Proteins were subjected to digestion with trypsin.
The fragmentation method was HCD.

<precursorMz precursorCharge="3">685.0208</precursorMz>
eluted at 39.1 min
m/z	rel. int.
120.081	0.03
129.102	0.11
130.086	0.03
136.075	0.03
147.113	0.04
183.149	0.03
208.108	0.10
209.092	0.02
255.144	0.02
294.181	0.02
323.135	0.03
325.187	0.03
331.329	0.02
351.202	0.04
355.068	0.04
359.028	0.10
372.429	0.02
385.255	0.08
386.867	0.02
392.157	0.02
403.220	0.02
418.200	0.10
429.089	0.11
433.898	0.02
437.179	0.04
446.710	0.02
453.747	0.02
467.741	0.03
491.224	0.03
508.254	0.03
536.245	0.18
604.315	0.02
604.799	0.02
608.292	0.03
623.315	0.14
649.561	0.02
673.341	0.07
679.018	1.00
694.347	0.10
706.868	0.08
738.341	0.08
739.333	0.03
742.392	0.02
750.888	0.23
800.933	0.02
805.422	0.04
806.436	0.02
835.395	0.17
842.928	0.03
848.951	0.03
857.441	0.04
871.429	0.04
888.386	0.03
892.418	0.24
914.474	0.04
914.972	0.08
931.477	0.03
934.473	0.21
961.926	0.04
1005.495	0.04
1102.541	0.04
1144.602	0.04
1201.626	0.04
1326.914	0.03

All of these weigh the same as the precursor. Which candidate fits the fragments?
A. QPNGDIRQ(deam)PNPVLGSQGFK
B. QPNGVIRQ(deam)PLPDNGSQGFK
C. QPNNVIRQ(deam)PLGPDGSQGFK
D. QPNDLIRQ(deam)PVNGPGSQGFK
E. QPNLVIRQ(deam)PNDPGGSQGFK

QPNNVIRQ(deam)PLGPDGSQGFK, candidate C. Count of matched b and y ions: 6 for A, 6 for B, 15 for C, 6 for D and 8 for E.

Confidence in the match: 0.98
Interpreted peaks:
m/z 120.081: immonium F
m/z 129.102: y(1)-H2O+
m/z 130.086: y(1)-NH3+
m/z 147.113: y(1)+
m/z 208.108: b(2)-H2O+
m/z 209.092: b(2)-NH3+
m/z 294.181: y(2)+
m/z 323.135: b(3)-NH3+
m/z 351.202: y(3)+
m/z 403.220: b(7)-NH3++
m/z 418.200: y(8)++
m/z 437.179: b(4)-NH3+
m/z 446.710: y(9)++
m/z 467.741: b(8)-NH3++
m/z 536.245: b(5)-NH3+
m/z 623.315: y(6)+
m/z 679.018: p-H2O+++
m/z 694.347: y(13)++
m/z 706.868: b(13)-H2O++
m/z 738.341: y(7)+
m/z 742.392: y(14)-NH3++
m/z 750.888: y(14)++
m/z 805.422: b(7)-NH3+
m/z 835.395: y(8)+
m/z 842.928: b(16)-H2O++
m/z 848.951: y(16)-NH3++
m/z 857.441: y(16)++
m/z 871.429: b(17)-H2O++
m/z 892.418: y(9)+
m/z 914.474: y(17)++
m/z 914.972: y(17)++ M+1
m/z 934.473: b(8)-NH3+
m/z 1005.495: y(10)+
m/z 1102.541: y(11)+
m/z 1144.602: b(10)-NH3+
m/z 1201.626: b(11)-NH3+